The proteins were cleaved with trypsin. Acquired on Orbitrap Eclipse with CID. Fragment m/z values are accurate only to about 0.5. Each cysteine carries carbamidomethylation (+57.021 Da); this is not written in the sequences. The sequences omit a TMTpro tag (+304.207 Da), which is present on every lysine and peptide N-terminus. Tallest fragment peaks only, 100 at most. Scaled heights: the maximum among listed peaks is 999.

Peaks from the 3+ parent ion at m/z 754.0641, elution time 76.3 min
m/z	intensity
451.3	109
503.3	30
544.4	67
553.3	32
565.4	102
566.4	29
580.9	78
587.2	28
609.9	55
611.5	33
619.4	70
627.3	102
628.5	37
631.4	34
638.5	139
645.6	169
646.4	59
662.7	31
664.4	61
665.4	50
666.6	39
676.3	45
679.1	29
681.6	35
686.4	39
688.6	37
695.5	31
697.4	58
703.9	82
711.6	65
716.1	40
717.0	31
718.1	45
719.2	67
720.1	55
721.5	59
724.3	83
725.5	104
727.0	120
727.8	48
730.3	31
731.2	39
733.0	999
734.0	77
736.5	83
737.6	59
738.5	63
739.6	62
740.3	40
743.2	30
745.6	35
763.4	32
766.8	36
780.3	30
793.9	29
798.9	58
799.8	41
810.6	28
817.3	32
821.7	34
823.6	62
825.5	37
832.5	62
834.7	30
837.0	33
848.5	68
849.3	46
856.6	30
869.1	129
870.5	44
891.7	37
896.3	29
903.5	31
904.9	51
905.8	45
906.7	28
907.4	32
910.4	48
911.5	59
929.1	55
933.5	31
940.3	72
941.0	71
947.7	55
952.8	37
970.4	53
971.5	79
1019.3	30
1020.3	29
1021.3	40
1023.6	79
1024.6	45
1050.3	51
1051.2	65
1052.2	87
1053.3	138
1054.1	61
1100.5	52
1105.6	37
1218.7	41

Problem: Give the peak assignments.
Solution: y1 (451.3); y2 (565.4); y3 (664.4); y5 (971.5); y6 (1100.5); b4 (763.4); b5 (910.4); b6 (1023.6); b8++ (645.6); b9++ (725.5); y2 isotope (566.4); b6 isotope (1024.6)

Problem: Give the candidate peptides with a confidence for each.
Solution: VVMEFLHECM(+15.99)VNK
ID confidence: confident, 99%
Runners-up: n/a